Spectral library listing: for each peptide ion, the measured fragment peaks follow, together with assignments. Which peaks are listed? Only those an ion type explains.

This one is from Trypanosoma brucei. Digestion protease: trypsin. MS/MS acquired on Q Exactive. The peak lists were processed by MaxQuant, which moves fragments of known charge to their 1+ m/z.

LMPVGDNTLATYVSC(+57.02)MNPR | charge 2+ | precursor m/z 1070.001
- 136.076 (84.3) "imm(Y)"
- 175.119 (19.0) "y1"
- 217.136 (27.0) "a2"
- 369.176 (42.8) "PVGD internal"
- 764.318 (47.3) "y6"
- 863.389 (28.2) "y7"
- 947.949 (35.0) "y17²⁺"
- 1013.481 (18.1) "y18²⁺"
- 1026.449 (30.1) "y8"
- 1127.498 (50.7) "y9"
- 1198.532 (100.0) "y10"
- 1311.602 (40.3) "y11"
- 1698.731 (21.2) "y15"
- 1876.849 (25.0) "y17-H2O"
Estimated confidence: high